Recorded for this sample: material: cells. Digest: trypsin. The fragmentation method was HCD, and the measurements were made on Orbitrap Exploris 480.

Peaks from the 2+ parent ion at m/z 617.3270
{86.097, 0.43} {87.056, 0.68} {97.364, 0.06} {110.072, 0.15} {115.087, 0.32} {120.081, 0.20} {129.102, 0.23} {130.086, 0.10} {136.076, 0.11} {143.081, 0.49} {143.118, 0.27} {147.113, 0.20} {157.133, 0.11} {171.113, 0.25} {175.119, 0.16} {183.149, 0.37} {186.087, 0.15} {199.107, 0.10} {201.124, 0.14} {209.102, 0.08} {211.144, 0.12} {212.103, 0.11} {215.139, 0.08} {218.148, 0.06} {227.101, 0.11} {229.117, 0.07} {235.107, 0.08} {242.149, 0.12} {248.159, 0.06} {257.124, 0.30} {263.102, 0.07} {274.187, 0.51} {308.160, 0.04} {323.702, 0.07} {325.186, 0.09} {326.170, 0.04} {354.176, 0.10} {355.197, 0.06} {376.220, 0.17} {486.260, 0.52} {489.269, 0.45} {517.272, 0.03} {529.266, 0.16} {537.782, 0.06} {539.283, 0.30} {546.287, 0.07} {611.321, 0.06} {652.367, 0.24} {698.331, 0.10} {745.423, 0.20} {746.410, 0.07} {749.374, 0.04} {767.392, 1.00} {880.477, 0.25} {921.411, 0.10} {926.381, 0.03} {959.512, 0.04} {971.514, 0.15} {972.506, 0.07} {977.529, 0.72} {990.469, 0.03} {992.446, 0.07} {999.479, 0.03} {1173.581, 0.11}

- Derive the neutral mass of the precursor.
  Neutral mass: 1232.639 Da; formula: (m/z − 1.00728) × 2.

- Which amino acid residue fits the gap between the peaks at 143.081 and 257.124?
  The gap equals 114.043 and corresponds to asparagine (N), which has a residue mass of 114.043.

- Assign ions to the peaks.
  147.113,y1+
248.159,y2+
376.220,y4+
539.283,y5+
652.367,y6+
767.392,y7+
880.477,y8+
977.529,y9+
489.269,y9++
546.287,y10++
143.081,b2+
257.124,b3+
354.176,b4+
129.102,y1-H2O+
130.086,y1-NH3+
749.374,y7-H2O+
959.512,y9-H2O+
537.782,y10-NH3++
115.087,a2+
183.149,PI-CO internal
186.087,AN internal
201.124,IN[Deamidated]-CO internal
211.144,PI internal
212.103,NP internal
229.117,IN[Deamidated] internal
325.186,NPI internal
326.170,PIN[Deamidated] internal
86.097,Imm-L/I
87.056,Imm-N
136.076,Imm-Y

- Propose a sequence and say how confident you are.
  AANPIN[Deamidated]LYGATK (0.99)

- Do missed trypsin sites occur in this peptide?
  Zero missed sites.

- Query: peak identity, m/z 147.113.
  At m/z 147.113 the ion is y1+, which denotes the last residue (K), charge 1+.